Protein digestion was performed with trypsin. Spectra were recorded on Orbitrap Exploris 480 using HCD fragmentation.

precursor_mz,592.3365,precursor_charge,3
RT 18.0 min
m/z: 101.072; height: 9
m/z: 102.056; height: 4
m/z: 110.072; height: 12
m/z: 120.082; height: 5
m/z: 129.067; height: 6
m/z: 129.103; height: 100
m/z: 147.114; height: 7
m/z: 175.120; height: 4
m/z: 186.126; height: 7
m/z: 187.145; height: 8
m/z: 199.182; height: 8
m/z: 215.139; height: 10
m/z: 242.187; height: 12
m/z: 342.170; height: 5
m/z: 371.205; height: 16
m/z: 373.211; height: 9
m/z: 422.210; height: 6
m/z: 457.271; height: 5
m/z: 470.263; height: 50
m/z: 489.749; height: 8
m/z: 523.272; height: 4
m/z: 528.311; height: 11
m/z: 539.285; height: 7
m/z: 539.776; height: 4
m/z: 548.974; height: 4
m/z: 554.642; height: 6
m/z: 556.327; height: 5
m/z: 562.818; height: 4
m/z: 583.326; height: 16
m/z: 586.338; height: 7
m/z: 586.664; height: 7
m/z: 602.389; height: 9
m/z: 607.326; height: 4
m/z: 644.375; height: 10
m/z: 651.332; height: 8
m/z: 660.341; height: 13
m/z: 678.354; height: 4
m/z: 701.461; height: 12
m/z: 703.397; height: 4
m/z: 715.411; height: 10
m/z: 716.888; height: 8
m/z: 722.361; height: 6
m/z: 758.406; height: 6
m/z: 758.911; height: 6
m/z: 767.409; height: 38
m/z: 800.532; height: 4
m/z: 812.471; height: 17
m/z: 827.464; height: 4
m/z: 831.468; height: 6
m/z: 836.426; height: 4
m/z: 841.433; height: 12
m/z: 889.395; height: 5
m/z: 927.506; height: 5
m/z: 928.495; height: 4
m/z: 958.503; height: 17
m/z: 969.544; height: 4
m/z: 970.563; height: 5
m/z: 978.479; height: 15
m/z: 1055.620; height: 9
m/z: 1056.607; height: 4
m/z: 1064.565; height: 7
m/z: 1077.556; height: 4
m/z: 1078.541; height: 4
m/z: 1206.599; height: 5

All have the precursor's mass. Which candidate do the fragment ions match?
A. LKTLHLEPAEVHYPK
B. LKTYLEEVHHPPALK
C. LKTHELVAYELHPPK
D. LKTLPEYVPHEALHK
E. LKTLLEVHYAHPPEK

Answer E: LKTLLEVHYAHPPEK.

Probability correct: 0.99
Labelled peaks: immonium E at 102.056, immonium H at 110.072, y1-18 at 129.103, y1 at 147.114, b2 at 242.187, y3 at 373.211, int TLLE at 457.271, y4 at 470.263, y8^2+ at 489.749, y9^2+ at 539.285, y14^3+ at 554.642, prec-18^3+ at 586.338, prec-17^3+ at 586.664, y5 at 607.326, b11-18^2+ at 644.375, y11-18^2+ at 651.332, y11^2+ at 660.341, y6 at 678.354, y12^2+ at 716.888, y13-18^2+ at 758.406, y13-17^2+ at 758.911, y13^2+ at 767.409, y14^2+ at 831.468, y7 at 841.433, y8 at 978.479, y9 at 1077.556, y10 at 1206.599